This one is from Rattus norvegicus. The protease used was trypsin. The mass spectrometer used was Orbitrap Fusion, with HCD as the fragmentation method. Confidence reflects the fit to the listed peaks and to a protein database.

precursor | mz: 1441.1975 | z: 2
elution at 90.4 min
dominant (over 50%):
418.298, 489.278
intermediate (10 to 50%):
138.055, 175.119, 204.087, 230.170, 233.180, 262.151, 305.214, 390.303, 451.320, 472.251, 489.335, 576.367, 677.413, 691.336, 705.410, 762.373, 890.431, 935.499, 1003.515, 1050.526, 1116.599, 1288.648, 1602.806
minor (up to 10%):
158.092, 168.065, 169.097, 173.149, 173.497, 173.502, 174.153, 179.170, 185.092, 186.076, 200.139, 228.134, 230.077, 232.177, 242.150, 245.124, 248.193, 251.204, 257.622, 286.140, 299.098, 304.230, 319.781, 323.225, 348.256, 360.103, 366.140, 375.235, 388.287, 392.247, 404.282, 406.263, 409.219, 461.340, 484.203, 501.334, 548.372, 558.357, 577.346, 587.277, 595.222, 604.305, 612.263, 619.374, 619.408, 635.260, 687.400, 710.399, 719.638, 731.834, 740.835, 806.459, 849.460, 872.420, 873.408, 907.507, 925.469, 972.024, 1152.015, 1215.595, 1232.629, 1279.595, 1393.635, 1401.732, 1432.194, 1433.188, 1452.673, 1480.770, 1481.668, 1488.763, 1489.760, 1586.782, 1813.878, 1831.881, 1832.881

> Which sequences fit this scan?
{"(+304.21)-LASETEDNDNSLGDILQASDNLSR": 0.99}

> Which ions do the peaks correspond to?
y1 (175.119), y2 (262.151), y3 (375.235), y4 (489.278), y5 (604.305), y6 (691.336), y7 (762.373), y8 (890.431), y9 (1003.515), y10 (1116.599), y12 (1288.648), y13 (1401.732), y14 (1488.763), y15 (1602.806), y17 (1831.881), b1 (418.298), b2 (489.335), b3 (576.367), b4 (705.410), b5 (806.459), b6 (935.499), b7 (1050.526), b9 (1279.595), b10 (1393.635), y1-NH3 (158.092), y2-NH3 (245.124), y4-NH3 (472.251), y5-NH3 (587.277), y8-H2O (872.420), y8-NH3 (873.408), y17-H2O (1813.878), b3-H2O (558.357), b4-H2O (687.400), a1 (390.303), a2 (461.340), a3 (548.372), a4 (677.413), a6 (907.507), precursor-H2O 2+ (1432.194), internal NL-CO (200.139), internal NL (228.134), internal DN (230.077), internal LQ (242.150), internal LGD (286.140), intact tag (305.214), y14 iso1 (1489.760), y17 iso1 (1832.881)

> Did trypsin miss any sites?
No, none.